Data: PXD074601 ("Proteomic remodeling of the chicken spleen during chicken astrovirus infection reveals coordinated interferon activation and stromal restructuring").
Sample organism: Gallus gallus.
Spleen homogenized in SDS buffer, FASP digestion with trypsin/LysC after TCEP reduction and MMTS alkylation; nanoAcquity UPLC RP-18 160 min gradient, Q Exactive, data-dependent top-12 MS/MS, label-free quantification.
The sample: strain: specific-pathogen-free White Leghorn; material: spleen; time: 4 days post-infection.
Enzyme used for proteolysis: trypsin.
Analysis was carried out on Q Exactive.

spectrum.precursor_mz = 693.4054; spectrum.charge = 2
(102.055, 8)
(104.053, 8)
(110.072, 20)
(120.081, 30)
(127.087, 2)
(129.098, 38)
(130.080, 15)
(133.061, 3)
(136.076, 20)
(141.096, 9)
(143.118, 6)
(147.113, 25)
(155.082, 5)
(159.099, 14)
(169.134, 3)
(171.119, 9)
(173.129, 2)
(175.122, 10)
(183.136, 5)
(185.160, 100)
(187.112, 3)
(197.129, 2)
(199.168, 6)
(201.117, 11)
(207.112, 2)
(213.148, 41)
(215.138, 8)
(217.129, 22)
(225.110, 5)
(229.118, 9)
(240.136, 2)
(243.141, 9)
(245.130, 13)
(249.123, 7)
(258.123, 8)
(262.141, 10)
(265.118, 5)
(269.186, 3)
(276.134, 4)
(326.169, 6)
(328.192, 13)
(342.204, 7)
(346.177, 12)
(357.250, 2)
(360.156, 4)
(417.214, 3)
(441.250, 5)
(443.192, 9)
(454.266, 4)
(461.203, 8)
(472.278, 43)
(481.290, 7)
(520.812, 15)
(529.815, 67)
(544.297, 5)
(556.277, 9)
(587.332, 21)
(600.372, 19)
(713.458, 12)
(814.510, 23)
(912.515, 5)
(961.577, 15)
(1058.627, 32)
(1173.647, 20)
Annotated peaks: 120.08 (F immonium), 147.11 (y1), 197.13 (TI-H2O internal), 215.14 (TI internal), 229.12 (ID internal), 245.13 (PF internal), 249.12 (FT internal), 262.14 (y2), 326.17 (IDP internal), 328.19 (b3), 346.18 (PFT internal), 360.16 (DPF internal), 454.27 (y4-H2O), 461.20 (DPFT internal), 472.28 (y4), 481.29 (y8²⁺), 520.81 (y9-H2O²⁺), 529.82 (y9²⁺), 587.33 (y10²⁺), 600.37 (y5), 713.46 (y6), 814.51 (y7), 961.58 (y8), 1058.63 (y9), 1173.65 (y10)
Putative IDs:
* VIDPFTIKPLDK (prob. 0.99)
Modifications: none
Precursor error: -0.3 ppm
Explained intensity: 49%
Bonds covered: 9 of 11
Organism: Gallus gallus
Precursor neutral mass: 1384.796 Da
Order not shown by the fragments: V1-I2, P9-L10